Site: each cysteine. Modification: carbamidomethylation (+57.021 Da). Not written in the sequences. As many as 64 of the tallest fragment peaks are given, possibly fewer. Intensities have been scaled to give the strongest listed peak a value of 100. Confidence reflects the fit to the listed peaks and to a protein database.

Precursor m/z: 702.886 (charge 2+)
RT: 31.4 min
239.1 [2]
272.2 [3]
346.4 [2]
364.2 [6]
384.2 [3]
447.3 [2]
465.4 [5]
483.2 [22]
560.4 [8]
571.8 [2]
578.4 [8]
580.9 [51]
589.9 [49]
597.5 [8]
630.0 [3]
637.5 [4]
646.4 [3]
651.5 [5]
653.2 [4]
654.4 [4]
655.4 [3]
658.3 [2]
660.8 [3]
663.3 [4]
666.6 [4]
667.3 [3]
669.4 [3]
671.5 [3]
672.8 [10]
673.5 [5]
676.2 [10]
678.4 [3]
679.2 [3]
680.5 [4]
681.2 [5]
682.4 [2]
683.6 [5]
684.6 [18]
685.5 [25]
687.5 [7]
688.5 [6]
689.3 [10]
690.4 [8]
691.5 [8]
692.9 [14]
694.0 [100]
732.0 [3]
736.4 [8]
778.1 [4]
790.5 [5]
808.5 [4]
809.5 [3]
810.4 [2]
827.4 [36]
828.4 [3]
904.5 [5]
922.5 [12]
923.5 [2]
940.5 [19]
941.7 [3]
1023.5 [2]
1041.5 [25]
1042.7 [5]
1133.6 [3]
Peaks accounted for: 272.2 [y2], 346.4 [b3-H2O], 364.2 [b3], 447.3 [b4-H2O], 465.4 [b4], 483.2 [y4], 560.4 [b5-H2O], 578.4 [b5], 580.9 [y10-H2O²⁺], 589.9 [y10²⁺], 646.4 [y11²⁺], 689.3 [b6-H2O], 694.0 [prec-H2O²⁺], 790.5 [b7-H2O], 808.5 [b7], 827.4 [y7], 828.4 [y7 M+1], 904.5 [b8-H2O], 922.5 [b8], 940.5 [y8], 941.7 [y8 M+1], 1023.5 [y9-H2O], 1041.5 [y9], 1042.7 [y9 M+1], 1133.6 [b10]
Best candidate: LLHTIETNPNPR (confident, 99%)
Theoretical neutral mass: 1403.7521 Da | Explained intensity: 65% | Bond coverage: 8 of 11 | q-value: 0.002 | Source protein: Autophagy-related protein 18 (ATG18, P43601) | Residues: 123-134

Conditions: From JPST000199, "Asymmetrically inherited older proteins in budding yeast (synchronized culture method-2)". The sample comes from Saccharomyces cerevisiae. The sample: run type: fraction series; material: mother cells; time: one synchronized cell cycle from virgin G1 cells; fraction: 15. enzyme=trypsin. Acquired on LTQ Orbitrap. Expect fragment mass errors of up to 0.5 m/z.